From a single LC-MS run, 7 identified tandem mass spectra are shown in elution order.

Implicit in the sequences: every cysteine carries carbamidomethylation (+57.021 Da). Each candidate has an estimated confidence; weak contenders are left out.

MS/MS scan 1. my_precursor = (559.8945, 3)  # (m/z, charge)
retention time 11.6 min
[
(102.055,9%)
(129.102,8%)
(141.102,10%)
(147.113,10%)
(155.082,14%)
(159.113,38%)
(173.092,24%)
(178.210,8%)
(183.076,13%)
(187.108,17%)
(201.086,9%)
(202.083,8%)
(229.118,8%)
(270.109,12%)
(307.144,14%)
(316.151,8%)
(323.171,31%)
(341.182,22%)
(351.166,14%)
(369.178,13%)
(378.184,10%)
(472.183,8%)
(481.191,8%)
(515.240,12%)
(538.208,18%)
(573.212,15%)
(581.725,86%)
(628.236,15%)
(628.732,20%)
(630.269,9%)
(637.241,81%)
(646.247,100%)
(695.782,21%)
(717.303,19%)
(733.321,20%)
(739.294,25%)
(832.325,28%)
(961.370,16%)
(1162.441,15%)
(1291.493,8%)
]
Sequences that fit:
1. EASVESNEDSDHACK (99%)
Calculated mass: 1676.6584 Da; Cleavages seen: 13 of 14; Residues the ladder does not order: E1-A2
Assigned peaks:
[
(102.055,9%) <a1>
(129.102,8%) <y1-H2O>
(141.102,10%) <?>
(147.113,10%) <y1>
(155.082,14%) <?>
(159.113,38%) <SV-CO internal>
(173.092,24%) <a2>
(178.210,8%) <?>
(183.076,13%) <b2-H2O>
(187.108,17%) <SV internal>
(201.086,9%) <b2>
(202.083,8%) <SN internal>
(229.118,8%) <VE internal>
(270.109,12%) <b3-H2O>
(307.144,14%) <y2>
(316.151,8%) <SVE internal>
(323.171,31%) <?>
(341.182,22%) <?>
(351.166,14%) <?>
(369.178,13%) <b4-H2O>
(378.184,10%) <y3>
(472.183,8%) <y8-H2O²⁺>
(481.191,8%) <y8²⁺>
(515.240,12%) <y4>
(538.208,18%) <y9²⁺>
(573.212,15%) <y10-NH3²⁺>
(581.725,86%) <y10²⁺>
(628.236,15%) <?>
(628.732,20%) <?>
(630.269,9%) <y5>
(637.241,81%) <y11-H2O²⁺>
(646.247,100%) <y11²⁺>
(695.782,21%) <y12²⁺>
(717.303,19%) <b7>
(733.321,20%) <?>
(739.294,25%) <y13²⁺>
(832.325,28%) <y7>
(961.370,16%) <b9>
(1162.441,15%) <y10>
(1291.493,8%) <y11>
]

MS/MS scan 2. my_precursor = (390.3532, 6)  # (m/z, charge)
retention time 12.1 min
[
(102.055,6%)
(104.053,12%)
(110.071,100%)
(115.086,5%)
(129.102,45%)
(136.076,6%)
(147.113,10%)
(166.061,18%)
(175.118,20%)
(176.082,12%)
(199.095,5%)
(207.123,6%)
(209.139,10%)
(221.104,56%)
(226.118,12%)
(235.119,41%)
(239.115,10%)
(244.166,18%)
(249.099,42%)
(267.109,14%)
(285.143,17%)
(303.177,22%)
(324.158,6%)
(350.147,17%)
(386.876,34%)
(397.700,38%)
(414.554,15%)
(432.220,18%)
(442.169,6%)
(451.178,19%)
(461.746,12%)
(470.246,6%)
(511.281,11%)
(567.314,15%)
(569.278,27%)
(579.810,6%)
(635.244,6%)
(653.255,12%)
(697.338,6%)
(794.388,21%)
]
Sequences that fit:
1. EHPHTDSDLM[Oxidation]HVKPQHEQR (99%)
Calculated mass: 2336.0716 Da; Cleavages seen: 10 of 18; Residues the ladder does not order: E1-H2, P3-M10
Assigned peaks:
[
(102.055,6%) <a1>
(104.053,12%) <M immonium>
(110.071,100%) <H immonium>
(115.086,5%) <?>
(129.102,45%) <?>
(136.076,6%) <?>
(147.113,10%) <?>
(166.061,18%) <?>
(175.118,20%) <y1>
(176.082,12%) <?>
(199.095,5%) <?>
(207.123,6%) <HP-CO internal>
(209.139,10%) <?>
(221.104,56%) <?>
(226.118,12%) <PQ internal>
(235.119,41%) <HP internal>
(239.115,10%) <a2>
(244.166,18%) <?>
(249.099,42%) <b2-H2O>
(267.109,14%) <b2>
(285.143,17%) <y4²⁺>
(303.177,22%) <y2>
(324.158,6%) <?>
(350.147,17%) <b6-H2O²⁺>
(386.876,34%) <y9³⁺>
(397.700,38%) <y6²⁺>
(414.554,15%) <?>
(432.220,18%) <y3>
(442.169,6%) <?>
(451.178,19%) <b8-H2O²⁺>
(461.746,12%) <y7²⁺>
(470.246,6%) <?>
(511.281,11%) <y8²⁺>
(567.314,15%) <?>
(569.278,27%) <y4>
(579.810,6%) <y9²⁺>
(635.244,6%) <?>
(653.255,12%) <PHTDSD internal>
(697.338,6%) <y5>
(794.388,21%) <y6>
]

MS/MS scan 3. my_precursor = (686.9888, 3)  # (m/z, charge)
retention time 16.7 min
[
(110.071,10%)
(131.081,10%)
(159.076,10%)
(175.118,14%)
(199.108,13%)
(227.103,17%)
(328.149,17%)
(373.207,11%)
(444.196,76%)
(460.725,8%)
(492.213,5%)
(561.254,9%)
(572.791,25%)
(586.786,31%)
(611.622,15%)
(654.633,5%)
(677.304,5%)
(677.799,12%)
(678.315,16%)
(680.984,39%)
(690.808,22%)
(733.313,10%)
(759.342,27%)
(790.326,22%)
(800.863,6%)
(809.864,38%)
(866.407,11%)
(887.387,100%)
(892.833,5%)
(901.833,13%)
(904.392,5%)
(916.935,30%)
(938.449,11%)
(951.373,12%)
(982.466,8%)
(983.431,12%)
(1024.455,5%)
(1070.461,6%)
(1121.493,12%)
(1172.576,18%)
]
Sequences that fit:
1. PETLTHTASPHPGGAEEGDR (99%)
Calculated mass: 2057.9403 Da; Cleavages seen: 12 of 19; Residues the ladder does not order: T7-S9, G14-D19
Assigned peaks:
[
(110.071,10%) <H immonium>
(131.081,10%) <AS-CO internal>
(159.076,10%) <AS internal>
(175.118,14%) <y1>
(199.108,13%) <a2>
(227.103,17%) <b2>
(328.149,17%) <b3>
(373.207,11%) <?>
(444.196,76%) <y9²⁺>
(460.725,8%) <b9-H2O²⁺>
(492.213,5%) <?>
(561.254,9%) <y11²⁺>
(572.791,25%) <?>
(586.786,31%) <b11²⁺>
(611.622,15%) <y18³⁺>
(654.633,5%) <y19³⁺>
(677.304,5%) <?>
(677.799,12%) <?>
(678.315,16%) <?>
(680.984,39%) <prec-H2O³⁺>
(690.808,22%) <y14²⁺>
(733.313,10%) <y7>
(759.342,27%) <y15²⁺>
(790.326,22%) <y8>
(800.863,6%) <y16-H2O²⁺>
(809.864,38%) <y16²⁺>
(866.407,11%) <y17²⁺>
(887.387,100%) <y9>
(892.833,5%) <?>
(901.833,13%) <?>
(904.392,5%) <?>
(916.935,30%) <y18²⁺>
(938.449,11%) <b9>
(951.373,12%) <?>
(982.466,8%) <?>
(983.431,12%) <?>
(1024.455,5%) <y10>
(1070.461,6%) <?>
(1121.493,12%) <y11>
(1172.576,18%) <b11>
]

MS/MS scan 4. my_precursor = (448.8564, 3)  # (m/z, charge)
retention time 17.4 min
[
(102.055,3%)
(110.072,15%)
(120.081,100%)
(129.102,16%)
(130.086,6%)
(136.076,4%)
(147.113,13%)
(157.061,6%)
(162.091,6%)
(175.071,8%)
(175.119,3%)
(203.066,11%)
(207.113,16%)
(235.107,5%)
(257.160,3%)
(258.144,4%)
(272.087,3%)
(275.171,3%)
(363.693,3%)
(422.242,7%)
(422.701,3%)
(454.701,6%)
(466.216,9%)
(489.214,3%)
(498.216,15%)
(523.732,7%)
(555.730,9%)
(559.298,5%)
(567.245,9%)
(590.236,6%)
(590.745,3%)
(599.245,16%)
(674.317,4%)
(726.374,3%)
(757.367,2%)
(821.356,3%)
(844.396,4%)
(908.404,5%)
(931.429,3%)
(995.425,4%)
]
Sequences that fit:
1. FSDSSM[Oxidation]DHFQK (99%)
Calculated mass: 1343.5452 Da; Cleavages seen: 9 of 10; Residues the ladder does not order: M6-D7
Assigned peaks:
[
(102.055,3%) <?>
(110.072,15%) <H immonium>
(120.081,100%) <F immonium>
(129.102,16%) <y1-H2O>
(130.086,6%) <y1-NH3>
(136.076,4%) <?>
(147.113,13%) <y1>
(157.061,6%) <SS-H2O internal>
(162.091,6%) <?>
(175.071,8%) <SS internal>
(175.119,3%) <?>
(203.066,11%) <SD internal>
(207.113,16%) <a2>
(235.107,5%) <b2>
(257.160,3%) <y2-H2O>
(258.144,4%) <y2-NH3>
(272.087,3%) <?>
(275.171,3%) <y2>
(363.693,3%) <?>
(422.242,7%) <y3>
(422.701,3%) <y7-CH4SO²⁺>
(454.701,6%) <y7²⁺>
(466.216,9%) <y8-CH4SO²⁺>
(489.214,3%) <y8-H2O²⁺>
(498.216,15%) <y8²⁺>
(523.732,7%) <y9-CH4SO²⁺>
(555.730,9%) <y9²⁺>
(559.298,5%) <y4>
(567.245,9%) <y10-CH4SO²⁺>
(590.236,6%) <y10-H2O²⁺>
(590.745,3%) <y10-H2O²⁺ M+1>
(599.245,16%) <y10²⁺>
(674.317,4%) <?>
(726.374,3%) <?>
(757.367,2%) <y6-CH4SO>
(821.356,3%) <y6>
(844.396,4%) <y7-CH4SO>
(908.404,5%) <?>
(931.429,3%) <y8-CH4SO>
(995.425,4%) <y8>
]

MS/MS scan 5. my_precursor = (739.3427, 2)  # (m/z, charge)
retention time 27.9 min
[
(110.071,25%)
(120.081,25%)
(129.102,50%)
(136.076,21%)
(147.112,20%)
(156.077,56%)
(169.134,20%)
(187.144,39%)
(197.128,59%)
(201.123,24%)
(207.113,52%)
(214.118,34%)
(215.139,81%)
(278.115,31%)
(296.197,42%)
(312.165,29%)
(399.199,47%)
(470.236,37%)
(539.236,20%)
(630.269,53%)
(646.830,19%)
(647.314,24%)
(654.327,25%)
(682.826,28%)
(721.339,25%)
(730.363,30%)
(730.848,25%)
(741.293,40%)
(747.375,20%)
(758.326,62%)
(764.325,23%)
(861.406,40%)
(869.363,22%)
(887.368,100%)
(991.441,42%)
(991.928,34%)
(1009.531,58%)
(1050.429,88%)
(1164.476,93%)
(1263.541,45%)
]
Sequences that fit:
1. LTVNYEQCASGVH (99%)
Calculated mass: 1476.6667 Da; Cleavages seen: 10 of 12; Residues the ladder does not order: L1-T2, G11-V12
Assigned peaks:
[
(110.071,25%) <H immonium>
(120.081,25%) <?>
(129.102,50%) <?>
(136.076,21%) <Y immonium>
(147.112,20%) <?>
(156.077,56%) <y1>
(169.134,20%) <?>
(187.144,39%) <a2>
(197.128,59%) <b2-H2O>
(201.123,24%) <TV internal>
(207.113,52%) <?>
(214.118,34%) <VN internal>
(215.139,81%) <b2>
(278.115,31%) <NY internal>
(296.197,42%) <b3-H2O>
(312.165,29%) <y3>
(399.199,47%) <y4>
(470.236,37%) <y5>
(539.236,20%) <?>
(630.269,53%) <y6>
(646.830,19%) <?>
(647.314,24%) <?>
(654.327,25%) <?>
(682.826,28%) <?>
(721.339,25%) <?>
(730.363,30%) <?>
(730.848,25%) <?>
(741.293,40%) <y7-NH3>
(747.375,20%) <?>
(758.326,62%) <y7>
(764.325,23%) <?>
(861.406,40%) <?>
(869.363,22%) <y8-H2O>
(887.368,100%) <y8>
(991.441,42%) <?>
(991.928,34%) <?>
(1009.531,58%) <?>
(1050.429,88%) <y9>
(1164.476,93%) <y10>
(1263.541,45%) <y11>
]

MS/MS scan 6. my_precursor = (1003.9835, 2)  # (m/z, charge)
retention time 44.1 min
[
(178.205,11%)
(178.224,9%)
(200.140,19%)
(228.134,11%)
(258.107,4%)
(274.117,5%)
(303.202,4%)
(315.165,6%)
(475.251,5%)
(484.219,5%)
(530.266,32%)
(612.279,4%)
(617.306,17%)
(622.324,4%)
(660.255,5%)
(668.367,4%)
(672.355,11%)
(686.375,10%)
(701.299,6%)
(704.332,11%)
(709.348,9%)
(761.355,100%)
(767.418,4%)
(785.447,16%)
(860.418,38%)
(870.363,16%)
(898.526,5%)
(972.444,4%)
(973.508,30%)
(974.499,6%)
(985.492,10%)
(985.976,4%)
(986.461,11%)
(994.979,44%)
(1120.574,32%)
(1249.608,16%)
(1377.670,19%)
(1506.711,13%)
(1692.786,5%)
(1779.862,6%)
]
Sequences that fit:
1. QVSWEQEFLVGSSPGGSGR (99%)
Calculated mass: 2005.9494 Da; Cleavages seen: 12 of 18; Residues the ladder does not order: Q1-V2, P14-R19
Assigned peaks:
[
(178.205,11%) <?>
(178.224,9%) <?>
(200.140,19%) <a2>
(228.134,11%) <b2>
(258.107,4%) <EQ internal>
(274.117,5%) <SW internal>
(303.202,4%) <?>
(315.165,6%) <b3>
(475.251,5%) <?>
(484.219,5%) <b4-NH3>
(530.266,32%) <y6>
(612.279,4%) <b5-H2O>
(617.306,17%) <y7>
(622.324,4%) <?>
(660.255,5%) <?>
(668.367,4%) <?>
(672.355,11%) <?>
(686.375,10%) <?>
(701.299,6%) <?>
(704.332,11%) <y8>
(709.348,9%) <?>
(761.355,100%) <y9>
(767.418,4%) <?>
(785.447,16%) <?>
(860.418,38%) <y10>
(870.363,16%) <b7-NH3>
(898.526,5%) <?>
(972.444,4%) <?>
(973.508,30%) <y11>
(974.499,6%) <y11 M+1>
(985.492,10%) <?>
(985.976,4%) <?>
(986.461,11%) <?>
(994.979,44%) <prec-H2O²⁺>
(1120.574,32%) <y12>
(1249.608,16%) <y13>
(1377.670,19%) <y14>
(1506.711,13%) <y15>
(1692.786,5%) <y16>
(1779.862,6%) <?>
]

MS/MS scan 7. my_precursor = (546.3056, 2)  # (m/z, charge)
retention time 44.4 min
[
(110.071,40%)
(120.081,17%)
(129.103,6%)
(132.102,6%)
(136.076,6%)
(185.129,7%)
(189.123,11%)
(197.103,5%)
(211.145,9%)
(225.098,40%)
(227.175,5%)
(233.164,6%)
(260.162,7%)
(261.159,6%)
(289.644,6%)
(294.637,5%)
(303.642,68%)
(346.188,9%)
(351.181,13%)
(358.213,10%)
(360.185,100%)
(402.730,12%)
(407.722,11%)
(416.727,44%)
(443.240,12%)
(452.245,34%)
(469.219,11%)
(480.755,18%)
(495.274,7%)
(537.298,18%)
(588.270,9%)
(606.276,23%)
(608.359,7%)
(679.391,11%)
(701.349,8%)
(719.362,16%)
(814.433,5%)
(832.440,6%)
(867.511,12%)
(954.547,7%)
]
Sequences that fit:
1. HSPFHLLAGL (99%)
Calculated mass: 1090.5924 Da; Cleavages seen: 8 of 9; Residues the ladder does not order: P3-F4
Assigned peaks:
[
(110.071,40%) <H immonium>
(120.081,17%) <F immonium>
(129.103,6%) <?>
(132.102,6%) <y1>
(136.076,6%) <?>
(185.129,7%) <LA internal>
(189.123,11%) <y2>
(197.103,5%) <a2>
(211.145,9%) <?>
(225.098,40%) <b2>
(227.175,5%) <LL internal>
(233.164,6%) <?>
(260.162,7%) <y3>
(261.159,6%) <?>
(289.644,6%) <?>
(294.637,5%) <b5-H2O²⁺>
(303.642,68%) <b5²⁺>
(346.188,9%) <?>
(351.181,13%) <b6-H2O²⁺>
(358.213,10%) <?>
(360.185,100%) <b6²⁺>
(402.730,12%) <?>
(407.722,11%) <b7-H2O²⁺>
(416.727,44%) <b7²⁺>
(443.240,12%) <b8-H2O²⁺>
(452.245,34%) <b8²⁺>
(469.219,11%) <b4>
(480.755,18%) <b9²⁺>
(495.274,7%) <PFHL internal>
(537.298,18%) <prec-H2O²⁺>
(588.270,9%) <b5-H2O>
(606.276,23%) <b5>
(608.359,7%) <PFHLL internal>
(679.391,11%) <PFHLLA internal>
(701.349,8%) <b6-H2O>
(719.362,16%) <b6>
(814.433,5%) <b7-H2O>
(832.440,6%) <b7>
(867.511,12%) <y8>
(954.547,7%) <y9>
]

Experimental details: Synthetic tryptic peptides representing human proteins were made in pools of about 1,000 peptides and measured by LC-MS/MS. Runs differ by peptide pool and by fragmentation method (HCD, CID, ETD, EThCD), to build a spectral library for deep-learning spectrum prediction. Recorded for this sample: run type: standard; material: synthetic tryptic peptide pool. These are HCD spectra acquired on Orbitrap Fusion ETD. The sample consists of synthetic peptides.